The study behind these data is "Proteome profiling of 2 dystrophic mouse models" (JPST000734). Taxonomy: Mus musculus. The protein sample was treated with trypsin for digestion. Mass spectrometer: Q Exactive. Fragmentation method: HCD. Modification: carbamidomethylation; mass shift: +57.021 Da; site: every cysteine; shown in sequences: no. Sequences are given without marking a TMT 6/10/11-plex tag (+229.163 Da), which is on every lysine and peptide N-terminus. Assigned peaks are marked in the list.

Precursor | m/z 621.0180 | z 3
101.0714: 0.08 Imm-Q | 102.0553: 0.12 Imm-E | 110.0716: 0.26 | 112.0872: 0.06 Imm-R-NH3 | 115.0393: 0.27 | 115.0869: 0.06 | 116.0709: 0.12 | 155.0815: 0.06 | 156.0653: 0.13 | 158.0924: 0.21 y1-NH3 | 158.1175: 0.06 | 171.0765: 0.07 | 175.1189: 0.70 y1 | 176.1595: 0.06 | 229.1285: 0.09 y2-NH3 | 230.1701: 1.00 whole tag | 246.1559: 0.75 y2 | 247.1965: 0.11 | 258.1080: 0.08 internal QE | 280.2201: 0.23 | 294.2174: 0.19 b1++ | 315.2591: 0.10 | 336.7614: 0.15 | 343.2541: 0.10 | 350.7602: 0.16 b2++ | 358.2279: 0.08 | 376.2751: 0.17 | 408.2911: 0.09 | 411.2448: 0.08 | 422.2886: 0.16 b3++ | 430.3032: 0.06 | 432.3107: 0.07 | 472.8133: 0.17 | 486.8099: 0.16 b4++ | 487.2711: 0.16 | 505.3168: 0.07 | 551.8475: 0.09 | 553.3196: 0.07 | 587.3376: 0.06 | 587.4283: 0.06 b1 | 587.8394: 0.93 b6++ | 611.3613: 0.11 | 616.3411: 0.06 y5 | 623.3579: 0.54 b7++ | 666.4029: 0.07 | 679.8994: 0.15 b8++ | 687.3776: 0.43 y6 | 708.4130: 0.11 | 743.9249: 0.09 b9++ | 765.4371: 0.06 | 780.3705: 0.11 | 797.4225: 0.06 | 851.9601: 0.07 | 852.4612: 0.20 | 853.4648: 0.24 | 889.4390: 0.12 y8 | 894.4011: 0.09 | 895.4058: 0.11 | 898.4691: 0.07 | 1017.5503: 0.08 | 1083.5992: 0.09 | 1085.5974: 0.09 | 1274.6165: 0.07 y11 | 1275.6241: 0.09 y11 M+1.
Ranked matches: {"KLE(+14.02)ESDALQEAR": 0.85, "anything else": 0.15}
Modified residues: methylation on E3 | Monoisotopic mass: 1860.0358 Da | Mass error: -2.0 ppm | Cleavages seen: 10 of 11 | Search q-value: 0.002 | Protein match: Mitochondrial import inner membrane translocase subunit TIM44 (Timm44, O35857) | Position in protein: 90-101